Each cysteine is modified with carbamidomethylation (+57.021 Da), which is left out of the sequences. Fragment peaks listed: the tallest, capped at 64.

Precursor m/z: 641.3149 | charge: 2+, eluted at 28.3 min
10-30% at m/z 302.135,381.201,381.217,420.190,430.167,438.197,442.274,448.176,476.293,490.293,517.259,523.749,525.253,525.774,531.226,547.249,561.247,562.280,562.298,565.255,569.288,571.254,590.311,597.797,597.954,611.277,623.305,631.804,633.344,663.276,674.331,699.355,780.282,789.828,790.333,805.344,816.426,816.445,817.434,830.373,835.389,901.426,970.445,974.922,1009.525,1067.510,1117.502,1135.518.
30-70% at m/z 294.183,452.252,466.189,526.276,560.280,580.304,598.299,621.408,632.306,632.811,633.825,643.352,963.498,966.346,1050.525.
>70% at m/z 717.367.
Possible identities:
* SGSSFVHQASFK (confidence 99%)
Formula: C57H84N16O18; Monoisotopic mass: 1280.6149 Da; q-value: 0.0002; Species: Homo sapiens; Neutral mass: 1280.615 Da; Stretches of unproven order: none
Peaks accounted for: 294.18 y2; 381.22 y3; 452.25 y4; 580.30 y5; 717.37 y6; 816.45 y7; 963.50 y8; 1050.53 y9; 525.77 y9^2+; 569.29 y10^2+; 597.80 y11^2+; 466.19 b5; 565.26 b6; 830.37 b8; 901.43 b9; 1135.52 b11; 562.30 y5-H2O; 699.36 y6-H2O; 517.26 y9-NH3^2+; 560.28 y10-H2O^2+; 448.18 b5-H2O; 547.25 b6-H2O; 970.45 b10-H2O; 1117.50 b11-H2O; 438.20 a5; 632.31 precursor-H2O^2+; 632.81 precursor-NH3^2+

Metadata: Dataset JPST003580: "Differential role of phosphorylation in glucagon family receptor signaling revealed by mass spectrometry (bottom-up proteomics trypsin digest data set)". Biological source: Homo sapiens. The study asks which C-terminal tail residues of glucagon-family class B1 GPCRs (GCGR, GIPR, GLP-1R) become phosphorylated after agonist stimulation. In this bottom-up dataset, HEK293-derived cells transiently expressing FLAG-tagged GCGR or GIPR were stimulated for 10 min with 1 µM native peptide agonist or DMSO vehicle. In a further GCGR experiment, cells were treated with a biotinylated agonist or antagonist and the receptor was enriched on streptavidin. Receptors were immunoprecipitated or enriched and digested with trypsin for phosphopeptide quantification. Recorded for this sample: strain: FreeStyle 293-F; material: cells; treatment: biotinylated GCGR agonist; dose: 1 µM; time: 10 min. The proteins underwent trypsin digestion.